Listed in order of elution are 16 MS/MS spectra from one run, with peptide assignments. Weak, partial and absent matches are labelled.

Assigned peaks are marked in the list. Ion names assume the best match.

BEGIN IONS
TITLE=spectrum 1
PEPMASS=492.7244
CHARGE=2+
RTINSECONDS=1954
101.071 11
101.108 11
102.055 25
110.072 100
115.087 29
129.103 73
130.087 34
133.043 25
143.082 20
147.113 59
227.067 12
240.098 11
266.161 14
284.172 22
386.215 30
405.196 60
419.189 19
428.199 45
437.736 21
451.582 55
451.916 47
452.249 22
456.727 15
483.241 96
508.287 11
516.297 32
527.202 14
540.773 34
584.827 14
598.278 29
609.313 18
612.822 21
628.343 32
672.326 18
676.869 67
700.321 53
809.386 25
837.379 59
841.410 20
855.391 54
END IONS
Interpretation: no confident match

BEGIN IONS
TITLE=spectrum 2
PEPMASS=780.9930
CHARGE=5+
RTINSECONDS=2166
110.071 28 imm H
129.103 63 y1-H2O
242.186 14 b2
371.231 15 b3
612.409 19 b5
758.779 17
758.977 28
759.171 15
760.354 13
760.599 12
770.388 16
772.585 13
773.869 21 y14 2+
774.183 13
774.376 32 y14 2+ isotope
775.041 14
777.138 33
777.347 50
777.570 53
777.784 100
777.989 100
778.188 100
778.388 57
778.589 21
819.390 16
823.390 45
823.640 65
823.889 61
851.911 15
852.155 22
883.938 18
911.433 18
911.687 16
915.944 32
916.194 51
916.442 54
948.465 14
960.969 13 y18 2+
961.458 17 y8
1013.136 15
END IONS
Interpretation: IKEKLPGVGGGNNNKEHAHTTTAPTTATNHPADQHEK (tentative, 60%) or another sequence or form (tentative, 40%)

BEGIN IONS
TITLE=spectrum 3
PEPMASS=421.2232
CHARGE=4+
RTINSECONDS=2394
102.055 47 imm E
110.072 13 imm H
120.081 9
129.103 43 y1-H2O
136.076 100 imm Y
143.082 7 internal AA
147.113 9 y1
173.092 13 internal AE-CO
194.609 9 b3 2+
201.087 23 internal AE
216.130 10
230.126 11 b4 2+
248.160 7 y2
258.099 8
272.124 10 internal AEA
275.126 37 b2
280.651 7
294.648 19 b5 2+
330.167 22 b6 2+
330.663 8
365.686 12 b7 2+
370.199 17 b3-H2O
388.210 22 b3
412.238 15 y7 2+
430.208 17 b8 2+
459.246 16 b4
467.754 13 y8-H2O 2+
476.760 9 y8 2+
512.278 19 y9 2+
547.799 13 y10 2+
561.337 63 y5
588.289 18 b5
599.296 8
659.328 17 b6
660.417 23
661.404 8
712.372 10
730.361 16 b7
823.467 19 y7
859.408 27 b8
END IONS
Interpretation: HHLAEAAEYVGQKTK (confident, 99%)
Precursor error: +3.2 ppm; Cleavages seen: 10 of 14; Residues the ladder does not order: Y9-V10, G11-K13

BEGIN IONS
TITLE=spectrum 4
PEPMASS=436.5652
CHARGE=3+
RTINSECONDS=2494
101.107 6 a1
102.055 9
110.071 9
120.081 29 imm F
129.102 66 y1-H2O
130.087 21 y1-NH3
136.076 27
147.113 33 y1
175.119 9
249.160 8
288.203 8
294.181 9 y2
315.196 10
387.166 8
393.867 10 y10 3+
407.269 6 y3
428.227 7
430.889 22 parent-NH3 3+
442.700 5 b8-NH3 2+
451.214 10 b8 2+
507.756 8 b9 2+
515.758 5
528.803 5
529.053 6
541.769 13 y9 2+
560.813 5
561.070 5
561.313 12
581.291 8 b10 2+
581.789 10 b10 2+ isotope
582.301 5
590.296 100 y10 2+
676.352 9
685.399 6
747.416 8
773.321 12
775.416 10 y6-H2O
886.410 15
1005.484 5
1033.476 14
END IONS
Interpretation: KPGMTRDDLFK (fairly confident, 90%)
Precursor error: +2.6 ppm; Cleavages seen: 5 of 10; Residues the ladder does not order: G3-D8

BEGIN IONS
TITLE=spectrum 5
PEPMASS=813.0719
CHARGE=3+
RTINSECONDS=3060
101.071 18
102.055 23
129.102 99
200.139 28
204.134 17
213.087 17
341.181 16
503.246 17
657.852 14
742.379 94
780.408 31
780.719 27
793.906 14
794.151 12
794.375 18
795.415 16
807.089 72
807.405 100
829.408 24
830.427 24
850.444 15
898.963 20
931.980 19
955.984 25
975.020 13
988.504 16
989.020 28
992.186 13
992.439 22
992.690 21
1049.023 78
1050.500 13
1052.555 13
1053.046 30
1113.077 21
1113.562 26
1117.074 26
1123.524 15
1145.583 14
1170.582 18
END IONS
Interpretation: no peptide assigned

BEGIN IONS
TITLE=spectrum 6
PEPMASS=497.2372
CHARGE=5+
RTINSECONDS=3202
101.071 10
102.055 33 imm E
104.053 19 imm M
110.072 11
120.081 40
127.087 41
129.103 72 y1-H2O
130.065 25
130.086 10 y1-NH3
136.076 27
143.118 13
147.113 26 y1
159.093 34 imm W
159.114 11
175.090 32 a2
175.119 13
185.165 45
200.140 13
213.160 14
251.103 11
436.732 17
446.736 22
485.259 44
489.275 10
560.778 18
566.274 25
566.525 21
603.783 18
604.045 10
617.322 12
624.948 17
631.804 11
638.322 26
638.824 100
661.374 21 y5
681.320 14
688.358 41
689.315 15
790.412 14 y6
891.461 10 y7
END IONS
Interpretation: AMETGKDGKEAAESWTEWAKEK (tentative, 60%) or another sequence or form (tentative, 40%)

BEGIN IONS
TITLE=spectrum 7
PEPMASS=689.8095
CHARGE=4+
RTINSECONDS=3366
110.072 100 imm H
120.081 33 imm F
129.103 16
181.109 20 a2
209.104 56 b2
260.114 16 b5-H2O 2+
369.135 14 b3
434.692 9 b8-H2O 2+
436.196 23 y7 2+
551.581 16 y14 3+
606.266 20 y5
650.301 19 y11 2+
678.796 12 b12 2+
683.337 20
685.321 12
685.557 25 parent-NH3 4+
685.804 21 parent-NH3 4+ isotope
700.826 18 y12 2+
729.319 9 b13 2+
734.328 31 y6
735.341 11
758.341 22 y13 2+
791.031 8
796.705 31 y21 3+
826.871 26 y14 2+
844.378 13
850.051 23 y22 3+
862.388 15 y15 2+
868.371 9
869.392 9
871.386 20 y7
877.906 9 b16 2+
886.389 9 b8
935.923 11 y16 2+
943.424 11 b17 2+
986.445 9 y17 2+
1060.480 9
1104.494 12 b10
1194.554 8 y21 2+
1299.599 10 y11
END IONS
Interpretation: HAC[+57.0215]PATFTFAHDTPSLMHQC[+57.0215]SSPR (confident, 99%)
Precursor error: +1.3 ppm; Cleavages seen: 13 of 23; Residues the ladder does not order: H1-A2, P4-F7, P14-L16, C20-R24

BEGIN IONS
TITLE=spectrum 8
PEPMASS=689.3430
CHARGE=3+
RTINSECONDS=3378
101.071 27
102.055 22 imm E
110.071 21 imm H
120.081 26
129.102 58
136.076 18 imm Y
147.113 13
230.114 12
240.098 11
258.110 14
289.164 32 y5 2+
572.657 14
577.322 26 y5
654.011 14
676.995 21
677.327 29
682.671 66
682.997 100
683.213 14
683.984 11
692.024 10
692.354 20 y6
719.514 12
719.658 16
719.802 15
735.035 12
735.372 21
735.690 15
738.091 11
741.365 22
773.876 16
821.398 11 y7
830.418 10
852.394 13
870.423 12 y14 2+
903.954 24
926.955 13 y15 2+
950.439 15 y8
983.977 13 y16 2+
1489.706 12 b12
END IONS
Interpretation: VNLERPMYLEEDPHAPR (fairly confident, 90%)
Precursor error: +1.0 ppm; Cleavages seen: 7 of 16; Residues the ladder does not order: E4-L9, P13-R17

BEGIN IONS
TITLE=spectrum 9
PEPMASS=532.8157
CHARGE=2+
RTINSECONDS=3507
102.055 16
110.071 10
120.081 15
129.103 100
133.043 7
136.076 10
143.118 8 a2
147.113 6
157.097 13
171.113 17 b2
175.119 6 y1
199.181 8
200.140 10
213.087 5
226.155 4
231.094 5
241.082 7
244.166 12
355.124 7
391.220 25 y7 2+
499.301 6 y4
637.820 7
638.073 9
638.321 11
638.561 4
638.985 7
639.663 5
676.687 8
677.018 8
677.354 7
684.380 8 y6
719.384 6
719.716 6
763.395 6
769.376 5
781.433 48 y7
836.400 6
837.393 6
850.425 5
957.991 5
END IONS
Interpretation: AVIPNAPNLR (fairly confident, 90%)
Precursor error: +2.8 ppm; Cleavages seen: 5 of 9; Residues the ladder does not order: A1-V2, N5-A6, P7-L9

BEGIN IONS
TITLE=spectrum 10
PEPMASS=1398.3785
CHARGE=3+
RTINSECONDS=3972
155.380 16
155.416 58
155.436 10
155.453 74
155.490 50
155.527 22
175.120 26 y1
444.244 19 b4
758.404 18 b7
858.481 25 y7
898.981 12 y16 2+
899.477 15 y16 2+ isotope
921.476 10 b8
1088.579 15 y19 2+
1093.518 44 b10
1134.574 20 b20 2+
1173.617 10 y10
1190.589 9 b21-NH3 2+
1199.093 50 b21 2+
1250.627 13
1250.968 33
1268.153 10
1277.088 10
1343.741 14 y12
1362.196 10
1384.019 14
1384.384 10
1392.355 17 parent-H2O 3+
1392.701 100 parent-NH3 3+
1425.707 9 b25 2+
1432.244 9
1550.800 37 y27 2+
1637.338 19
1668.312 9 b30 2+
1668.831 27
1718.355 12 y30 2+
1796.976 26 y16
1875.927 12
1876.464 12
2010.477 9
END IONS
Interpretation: SKLDSQVYGDHTSQITKEHLEPNLEGLTVDEAIQNKR (fairly confident, 90%)
Precursor error: +2.4 ppm; Cleavages seen: 11 of 36; Residues the ladder does not order: S1-D4, S5-V7, G9-D10, H11-E18, H19-L20, P22-E25, G26-L27, T28-D30, E31-K36

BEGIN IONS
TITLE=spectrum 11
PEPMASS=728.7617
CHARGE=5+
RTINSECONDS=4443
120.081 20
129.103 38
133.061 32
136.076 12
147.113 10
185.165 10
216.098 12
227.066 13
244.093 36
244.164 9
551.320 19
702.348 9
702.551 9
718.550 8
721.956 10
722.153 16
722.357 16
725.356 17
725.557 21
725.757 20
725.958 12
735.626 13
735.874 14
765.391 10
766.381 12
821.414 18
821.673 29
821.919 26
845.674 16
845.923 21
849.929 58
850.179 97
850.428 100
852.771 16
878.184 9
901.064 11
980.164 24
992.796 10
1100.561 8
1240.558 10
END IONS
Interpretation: none found

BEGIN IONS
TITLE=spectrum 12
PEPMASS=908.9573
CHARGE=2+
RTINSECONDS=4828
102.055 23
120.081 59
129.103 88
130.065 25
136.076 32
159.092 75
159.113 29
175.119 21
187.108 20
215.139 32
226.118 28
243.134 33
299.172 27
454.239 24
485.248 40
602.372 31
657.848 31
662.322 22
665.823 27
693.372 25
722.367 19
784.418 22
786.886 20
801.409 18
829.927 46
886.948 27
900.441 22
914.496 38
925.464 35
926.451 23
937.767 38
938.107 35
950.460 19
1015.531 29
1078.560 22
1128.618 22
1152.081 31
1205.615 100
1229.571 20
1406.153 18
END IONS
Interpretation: none found

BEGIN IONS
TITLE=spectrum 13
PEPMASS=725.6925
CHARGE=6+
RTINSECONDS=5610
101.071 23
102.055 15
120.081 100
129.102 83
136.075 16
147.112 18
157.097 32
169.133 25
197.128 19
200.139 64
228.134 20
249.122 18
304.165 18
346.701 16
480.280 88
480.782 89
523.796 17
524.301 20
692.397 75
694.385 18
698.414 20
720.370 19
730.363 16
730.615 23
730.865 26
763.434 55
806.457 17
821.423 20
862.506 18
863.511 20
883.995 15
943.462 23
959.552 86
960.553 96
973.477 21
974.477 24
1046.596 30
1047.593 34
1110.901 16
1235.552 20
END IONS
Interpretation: no peptide assigned
Some peaks fit a peptide that may have been co-isolated: GVFTFEDETTSPVAPATLYK (3+, m/z 725.03): y1 147.112, b2 157.097, b3 304.165, y6 692.397, y7 763.434, y8 862.506, y9 959.552

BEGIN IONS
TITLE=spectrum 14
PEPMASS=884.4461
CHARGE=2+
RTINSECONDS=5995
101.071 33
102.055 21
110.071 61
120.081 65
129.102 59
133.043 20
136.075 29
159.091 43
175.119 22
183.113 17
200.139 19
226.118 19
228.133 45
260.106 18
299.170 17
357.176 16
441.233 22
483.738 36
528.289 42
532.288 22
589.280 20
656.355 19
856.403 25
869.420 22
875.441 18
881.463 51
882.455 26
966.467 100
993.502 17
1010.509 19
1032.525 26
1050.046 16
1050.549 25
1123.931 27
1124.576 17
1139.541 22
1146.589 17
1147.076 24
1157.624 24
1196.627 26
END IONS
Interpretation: unknown

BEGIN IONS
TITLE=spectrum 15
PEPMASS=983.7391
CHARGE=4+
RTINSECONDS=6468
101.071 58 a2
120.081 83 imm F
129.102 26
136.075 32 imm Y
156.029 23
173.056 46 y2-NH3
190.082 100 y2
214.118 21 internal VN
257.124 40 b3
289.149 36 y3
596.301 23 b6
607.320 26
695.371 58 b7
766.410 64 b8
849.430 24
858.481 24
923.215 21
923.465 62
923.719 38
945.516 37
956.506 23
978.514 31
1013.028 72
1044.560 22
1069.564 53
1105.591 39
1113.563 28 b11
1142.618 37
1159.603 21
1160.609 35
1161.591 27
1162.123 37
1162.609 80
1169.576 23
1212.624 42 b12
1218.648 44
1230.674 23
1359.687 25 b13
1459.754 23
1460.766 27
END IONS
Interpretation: AGQPIEVAPSYVFLASNQC[+57.0215]SSYITGQVLHPNGGTVVNG (tentative, 60%) or another sequence or form (tentative, 40%)

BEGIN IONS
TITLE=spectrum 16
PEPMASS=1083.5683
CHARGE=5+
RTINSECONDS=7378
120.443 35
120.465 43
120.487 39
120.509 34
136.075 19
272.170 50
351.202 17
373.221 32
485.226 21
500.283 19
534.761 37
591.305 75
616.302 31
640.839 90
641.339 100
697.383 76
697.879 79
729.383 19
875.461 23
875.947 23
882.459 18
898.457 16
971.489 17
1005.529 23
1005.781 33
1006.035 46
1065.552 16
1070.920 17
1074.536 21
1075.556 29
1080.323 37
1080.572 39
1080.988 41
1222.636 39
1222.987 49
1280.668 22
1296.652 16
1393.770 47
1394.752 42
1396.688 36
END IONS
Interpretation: no confident match

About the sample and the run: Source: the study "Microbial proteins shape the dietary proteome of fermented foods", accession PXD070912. Sample details: material: tempeh; extract: SDS lysate, S-Trap tryptic peptides. The digest was prepared with trypsin. For these measurements the instrument was Orbitrap Exploris 480 and fragmentation was done by HCD.